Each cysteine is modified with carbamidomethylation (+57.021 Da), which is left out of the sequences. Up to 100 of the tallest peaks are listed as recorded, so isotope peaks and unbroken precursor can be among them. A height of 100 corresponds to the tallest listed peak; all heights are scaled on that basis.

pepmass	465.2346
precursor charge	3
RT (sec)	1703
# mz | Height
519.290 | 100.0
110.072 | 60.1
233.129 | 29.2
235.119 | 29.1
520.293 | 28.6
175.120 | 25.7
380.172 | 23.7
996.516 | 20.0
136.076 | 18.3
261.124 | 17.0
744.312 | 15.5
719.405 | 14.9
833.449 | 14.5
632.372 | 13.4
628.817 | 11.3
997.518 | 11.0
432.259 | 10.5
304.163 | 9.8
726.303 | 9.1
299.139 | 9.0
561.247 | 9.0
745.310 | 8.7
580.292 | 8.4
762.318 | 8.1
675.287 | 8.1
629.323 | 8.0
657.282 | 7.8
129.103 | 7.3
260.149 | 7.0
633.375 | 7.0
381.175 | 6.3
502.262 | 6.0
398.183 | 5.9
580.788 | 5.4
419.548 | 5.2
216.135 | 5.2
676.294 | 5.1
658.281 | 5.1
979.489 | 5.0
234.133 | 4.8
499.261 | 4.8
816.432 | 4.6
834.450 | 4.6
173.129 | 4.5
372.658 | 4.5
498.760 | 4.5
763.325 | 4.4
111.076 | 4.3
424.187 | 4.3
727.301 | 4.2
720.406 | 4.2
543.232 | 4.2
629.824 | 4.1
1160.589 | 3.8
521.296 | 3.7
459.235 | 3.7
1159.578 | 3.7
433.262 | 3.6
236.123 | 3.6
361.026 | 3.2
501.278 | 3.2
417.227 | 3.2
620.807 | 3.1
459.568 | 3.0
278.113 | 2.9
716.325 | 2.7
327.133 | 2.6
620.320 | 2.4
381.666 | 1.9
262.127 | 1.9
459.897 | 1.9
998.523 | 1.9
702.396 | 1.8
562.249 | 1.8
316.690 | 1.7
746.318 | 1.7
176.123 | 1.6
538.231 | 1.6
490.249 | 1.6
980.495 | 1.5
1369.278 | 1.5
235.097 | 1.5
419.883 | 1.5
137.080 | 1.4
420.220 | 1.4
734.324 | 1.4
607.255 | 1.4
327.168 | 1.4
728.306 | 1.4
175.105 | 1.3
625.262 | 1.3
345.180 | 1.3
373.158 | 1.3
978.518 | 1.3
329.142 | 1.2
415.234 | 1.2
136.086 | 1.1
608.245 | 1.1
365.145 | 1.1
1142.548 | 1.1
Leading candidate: HPYYNSISKER, almost certain, 99%
PTMs: none
Elemental formula: C62H92N18O19
Monoisotopic mass: 1392.6786 Da
Cleavages seen: 10 of 10
Source protein: Phosphoglycerate mutase 2 (PGAM2, P15259)
Position in protein: 130-140
What each peak is: [(175.120, "y1"), (304.163, "y2"), (432.259, "y3"), (519.290, "y4"), (260.149, "y4^2+"), (632.372, "y5"), (316.690, "y5^2+"), (719.405, "y6"), (833.449, "y7"), (417.227, "y7^2+"), (996.516, "y8"), (498.760, "y8^2+"), (1159.578, "y9"), (580.292, "y9^2+"), (628.817, "y10^2+"), (419.548, "y10^3+"), (235.119, "b2"), (398.183, "b3"), (561.247, "b4"), (675.287, "b5"), (762.318, "b6"), (381.666, "b6^2+"), (415.234, "y3-NH3"), (501.278, "y4-H2O"), (502.262, "y4-NH3"), (816.432, "y7-NH3"), (979.489, "y8-NH3"), (490.249, "y8-NH3^2+"), (1142.548, "y9-NH3"), (380.172, "b3-H2O"), (543.232, "b4-H2O"), (657.282, "b5-H2O"), (329.142, "b5-H2O^2+"), (744.312, "b6-H2O"), (372.658, "b6-H2O^2+"), (734.324, "a6"), (459.235, "prec-H2O^3+"), (216.135, "int(SK)"), (233.129, "int(PY-CO)"), (261.124, "int(PY)"), (278.113, "int(YN)"), (299.139, "int(YY-CO)"), (327.133, "int(YY)"), (327.168, "int(SKE-H2O)"), (345.180, "int(SKE)"), (365.145, "int(YNS)"), (424.187, "int(PYY)"), (538.231, "int(PYYN)"), (625.262, "int(PYYNS)"), (110.072, "imm(H)"), (136.076, "imm(Y)"), (111.076, "imm(H) iso1"), (137.080, "imm(Y) iso1"), (176.123, "y1 iso1"), (234.133, "int(PY-CO) iso1"), (236.123, "b2 iso1"), (262.127, "int(PY) iso1"), (373.158, "b6-H2O^2+ iso1"), (381.175, "b3-H2O iso1"), (419.883, "y10^3+ iso1"), (420.220, "y10^3+ iso2"), (433.262, "y3 iso1"), (459.568, "prec-H2O^3+ iso1"), (499.261, "y8^2+ iso1"), (520.293, "y4 iso1"), (521.296, "y4 iso2"), (562.249, "b4 iso1"), (580.788, "y9^2+ iso1"), (629.323, "y10^2+ iso1"), (629.824, "y10^2+ iso2"), (633.375, "y5 iso1"), (658.281, "b5-H2O iso1"), (676.294, "b5 iso1"), (720.406, "y6 iso1"), (745.310, "b6-H2O iso1"), (746.318, "b6-H2O iso2"), (763.325, "b6 iso1"), (834.450, "y7 iso1"), (980.495, "y8-NH3 iso1"), (997.518, "y8 iso1"), (998.523, "y8 iso2"), (1160.589, "y9 iso1")]

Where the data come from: The material is from Homo sapiens. The digestion used trypsin. For these spectra the fragmentation method was HCD.